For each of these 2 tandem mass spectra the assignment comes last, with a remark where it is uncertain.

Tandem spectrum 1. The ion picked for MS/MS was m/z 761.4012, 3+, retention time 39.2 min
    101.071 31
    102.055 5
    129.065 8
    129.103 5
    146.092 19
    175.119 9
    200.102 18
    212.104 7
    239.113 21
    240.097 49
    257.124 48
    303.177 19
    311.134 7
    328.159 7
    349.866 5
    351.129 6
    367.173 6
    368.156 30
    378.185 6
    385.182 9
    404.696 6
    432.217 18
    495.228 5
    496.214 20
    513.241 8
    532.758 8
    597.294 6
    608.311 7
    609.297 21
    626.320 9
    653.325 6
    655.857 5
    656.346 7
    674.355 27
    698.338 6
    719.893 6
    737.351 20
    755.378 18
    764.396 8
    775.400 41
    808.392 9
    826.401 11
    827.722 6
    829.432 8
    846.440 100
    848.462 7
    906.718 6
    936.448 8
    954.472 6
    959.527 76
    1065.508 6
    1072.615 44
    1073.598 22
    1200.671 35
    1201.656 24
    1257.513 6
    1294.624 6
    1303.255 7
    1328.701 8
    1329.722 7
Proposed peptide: QQQQIEAQQQLLATKEQ[Deamidated]RL
Estimated confidence: very low, 35%
Other contenders: QQQQIEAQQ[Deamidated]QLLATKEQRL (very low, 20%); QQQQIEAQQQ[Deamidated]LLATKEQRL (very low, 15%); QQQQIEAQQQLLATKEQRL selected as M+1 (very low, 15%)
Protein: Apoptosis-stimulating of p53 protein 2 (TP53BP2, Q13625); Residues: 138-156; Precursor neutral mass: 2281.182 Da
Interpreted peaks for the first candidate: 240.097 is b(2)-NH3, 257.124 is b(2), 1072.615 is y(9), 1200.671 is y(10), 101.071 is a(1), 368.156 is b(3)-NH3, 609.297 is b(5)-NH3, 239.113 is b(2)-H2O, 737.351 is b(6)-H2O, 496.214 is b(4)-NH3, 200.102 is internal AQ, 755.378 is b(6), 826.401 is b(7), 808.392 is b(7)-H2O, 385.182 is b(3), 626.320 is b(5), 829.432 is y(7)-NH3, 936.448 is b(8)-H2O, 513.241 is b(4), 608.311 is b(5)-H2O, 328.159 is internal AQQ, 719.893 is y(12)-H2O++, 1065.508 is b(9)-NH3, 367.173 is b(3)-H2O, 954.472 is b(8), 102.055 is imm(E), 495.228 is b(4)-H2O

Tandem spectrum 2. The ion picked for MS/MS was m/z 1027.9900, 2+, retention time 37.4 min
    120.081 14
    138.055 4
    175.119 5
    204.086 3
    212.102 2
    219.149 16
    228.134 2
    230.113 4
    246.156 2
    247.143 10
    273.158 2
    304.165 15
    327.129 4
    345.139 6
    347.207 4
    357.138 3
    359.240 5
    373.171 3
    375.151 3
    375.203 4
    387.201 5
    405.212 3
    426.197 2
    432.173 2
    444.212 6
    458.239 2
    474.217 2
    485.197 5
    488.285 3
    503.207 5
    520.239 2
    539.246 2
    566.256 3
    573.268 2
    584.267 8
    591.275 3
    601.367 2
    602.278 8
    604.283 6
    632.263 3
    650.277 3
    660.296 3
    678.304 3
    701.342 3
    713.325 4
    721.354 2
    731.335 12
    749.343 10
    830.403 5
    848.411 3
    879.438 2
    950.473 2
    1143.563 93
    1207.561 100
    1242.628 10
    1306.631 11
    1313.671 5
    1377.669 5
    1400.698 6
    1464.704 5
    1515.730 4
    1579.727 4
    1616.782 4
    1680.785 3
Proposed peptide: FVGATDSAVPC[Carbamidomethyl]AMM[Oxidation]LELAR
Estimated confidence: low, 55%
Other contenders: FVGATDSAVPC[Carbamidomethyl]AM[Oxidation]MLELAR (low, 45%)
The site of the modification is ambiguous.
Protein: Glutaminyl-peptide cyclotransferase (QPCT, Q16769); Residues: 154-172; Precursor neutral mass: 2053.965 Da
Interpreted peaks for the first candidate: 1207.561 is y(10), 1143.563 is y(10)-CH4SO, 219.149 is a(2), 304.165 is b(3), 120.081 is imm(F), 731.335 is b(8)-H2O, 1306.631 is y(11), 247.143 is b(2), 1242.628 is y(11)-CH4SO, 749.343 is b(8), 604.283 is y(10)++, 1400.698 is y(13)-CH4SO, 345.139 is internal GATD, 830.403 is b(9)-H2O, 359.240 is y(3), 1313.671 is y(12)-CH4SO, 1464.704 is y(13), 175.119 is y(1), 1377.669 is y(12), 1515.730 is y(14)-CH4SO, 347.207 is a(4), 230.113 is internal GAT, 1579.727 is y(14), 375.203 is b(4), 1616.782 is y(15)-CH4SO, 1680.785 is y(15), 660.296 is b(7)-H2O, 848.411 is b(9), 591.275 is b(6), 678.304 is b(7), 375.151 is internal ATDS, 488.285 is y(4), 373.171 is internal DSAV, 246.156 is y(2), 573.268 is b(6)-H2O, 228.134 is internal VGA, 879.438 is y(7), 458.239 is b(5)-H2O, 721.354 is a(8), 950.473 is y(8), 212.102 is internal GAT-H2O, 601.367 is y(5)

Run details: Origin (species): Homo sapiens. Frag. method: HCD.